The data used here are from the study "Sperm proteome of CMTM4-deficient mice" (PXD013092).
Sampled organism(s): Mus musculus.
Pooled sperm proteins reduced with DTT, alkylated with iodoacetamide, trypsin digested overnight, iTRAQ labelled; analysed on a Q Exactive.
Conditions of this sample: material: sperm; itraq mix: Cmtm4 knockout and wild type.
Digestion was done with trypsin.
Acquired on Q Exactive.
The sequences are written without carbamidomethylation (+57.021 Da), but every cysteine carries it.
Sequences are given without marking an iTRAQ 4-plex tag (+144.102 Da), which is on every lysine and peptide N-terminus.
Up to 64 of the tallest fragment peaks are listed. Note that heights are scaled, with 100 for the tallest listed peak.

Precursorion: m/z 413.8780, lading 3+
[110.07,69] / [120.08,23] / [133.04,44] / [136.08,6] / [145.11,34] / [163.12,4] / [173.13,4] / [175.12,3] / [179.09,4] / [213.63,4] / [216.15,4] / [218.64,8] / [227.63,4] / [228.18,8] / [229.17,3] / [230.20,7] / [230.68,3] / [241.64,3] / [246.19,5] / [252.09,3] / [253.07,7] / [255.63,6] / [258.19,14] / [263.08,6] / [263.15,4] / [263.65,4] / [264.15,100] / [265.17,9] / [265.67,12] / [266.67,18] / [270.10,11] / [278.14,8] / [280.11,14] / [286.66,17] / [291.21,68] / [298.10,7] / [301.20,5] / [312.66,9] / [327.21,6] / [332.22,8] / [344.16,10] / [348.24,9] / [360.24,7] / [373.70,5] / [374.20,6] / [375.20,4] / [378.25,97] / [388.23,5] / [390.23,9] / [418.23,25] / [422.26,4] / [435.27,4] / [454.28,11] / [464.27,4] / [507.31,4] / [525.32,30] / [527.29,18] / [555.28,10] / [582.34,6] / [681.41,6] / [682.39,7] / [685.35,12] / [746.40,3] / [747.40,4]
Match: ICHCFSK (prob. 0.99)
PTMs: only the fixed ones
Calculated monoisotopic mass: 1238.6144 Da
Precursor error: -1.8 ppm
Explained intensity: 57%
Backbone bonds with an ion: 6 of 6
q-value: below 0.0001
From protein: DnaJ homolog subfamily C member 3 (Dnajc3, Q91YW3)
Position in protein: 312-318
Species: Mus musculus
Order taken from the database: none
Identified fragments: 291.21 [y1+], 378.25 [y2+], 525.32 [y3+], 685.35 [y4+], 258.19 [b1+], 418.23 [b2+], 555.28 [b3+], 278.14 [b3++], 360.24 [y2-H2O+], 507.31 [y3-H2O+], 230.20 [a1+], 390.23 [a2+], 527.29 [a3+], 270.10 [CH-CO internal], 298.10 [CH internal], 110.07 [imm H], 120.08 [imm F], 133.04 [imm C(cam)], 145.11 [cleaved tag]